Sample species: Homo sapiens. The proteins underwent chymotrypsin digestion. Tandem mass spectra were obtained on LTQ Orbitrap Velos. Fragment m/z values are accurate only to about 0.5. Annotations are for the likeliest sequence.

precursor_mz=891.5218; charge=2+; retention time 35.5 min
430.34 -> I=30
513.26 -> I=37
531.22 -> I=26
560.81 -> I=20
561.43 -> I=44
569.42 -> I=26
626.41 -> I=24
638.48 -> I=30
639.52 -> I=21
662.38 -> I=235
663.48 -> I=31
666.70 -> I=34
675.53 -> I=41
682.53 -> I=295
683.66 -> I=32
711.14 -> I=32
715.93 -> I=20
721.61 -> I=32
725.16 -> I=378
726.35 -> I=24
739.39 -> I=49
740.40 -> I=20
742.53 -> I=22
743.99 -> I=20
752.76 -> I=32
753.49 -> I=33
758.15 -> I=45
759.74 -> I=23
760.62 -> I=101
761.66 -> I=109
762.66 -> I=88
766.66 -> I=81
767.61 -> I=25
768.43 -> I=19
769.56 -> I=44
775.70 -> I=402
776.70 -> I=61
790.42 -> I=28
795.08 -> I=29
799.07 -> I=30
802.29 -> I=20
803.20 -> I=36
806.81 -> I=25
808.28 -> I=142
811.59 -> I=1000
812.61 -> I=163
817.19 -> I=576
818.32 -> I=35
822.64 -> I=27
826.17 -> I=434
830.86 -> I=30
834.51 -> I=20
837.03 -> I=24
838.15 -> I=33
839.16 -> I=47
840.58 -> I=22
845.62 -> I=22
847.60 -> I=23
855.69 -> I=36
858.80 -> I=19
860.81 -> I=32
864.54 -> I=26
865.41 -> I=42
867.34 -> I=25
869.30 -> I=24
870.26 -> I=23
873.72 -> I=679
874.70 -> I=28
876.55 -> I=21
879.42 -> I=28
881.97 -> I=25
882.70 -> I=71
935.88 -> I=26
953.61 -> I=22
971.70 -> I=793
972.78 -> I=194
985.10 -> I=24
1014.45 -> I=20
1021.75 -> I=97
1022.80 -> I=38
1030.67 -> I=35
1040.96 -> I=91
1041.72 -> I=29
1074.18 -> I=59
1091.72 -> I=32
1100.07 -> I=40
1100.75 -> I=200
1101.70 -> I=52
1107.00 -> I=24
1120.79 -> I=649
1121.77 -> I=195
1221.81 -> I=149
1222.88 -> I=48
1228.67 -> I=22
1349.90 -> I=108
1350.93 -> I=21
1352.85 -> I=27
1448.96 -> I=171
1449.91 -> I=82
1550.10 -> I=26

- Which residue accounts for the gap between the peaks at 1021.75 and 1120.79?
  Measured gap 99.04 versus residue mass 99.07: a match to valine (V).

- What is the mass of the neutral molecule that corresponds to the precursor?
  1781.029 Da. Working: subtract the proton mass 1.00728 from the m/z, then multiply by 2.

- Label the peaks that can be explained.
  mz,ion
561.43,y5
569.42,b5
662.38,y6
663.48,y6 iso1
682.53,b6
683.66,b6 iso1
725.16,b13²⁺
761.66,y7
766.66,b14-H2O²⁺
775.70,b14²⁺
811.59,b7
812.61,b7 iso1
817.19,b15-H2O²⁺
826.17,b15²⁺
953.61,y9-H2O
971.70,y9
972.78,y9 iso1
1021.75,b9
1022.80,b9 iso1
1100.75,y10
1101.70,y10 iso1
1120.79,b10
1121.77,b10 iso1
1221.81,b11
1222.88,b11 iso1
1349.90,b12
1350.93,b12 iso1
1448.96,b13
1449.91,b13 iso1
1550.10,b14

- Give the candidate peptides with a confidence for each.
    AVERLLEPLVTQVTTL (confidence 99%)

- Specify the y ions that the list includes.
  y5, y6, y7, y9 and y10.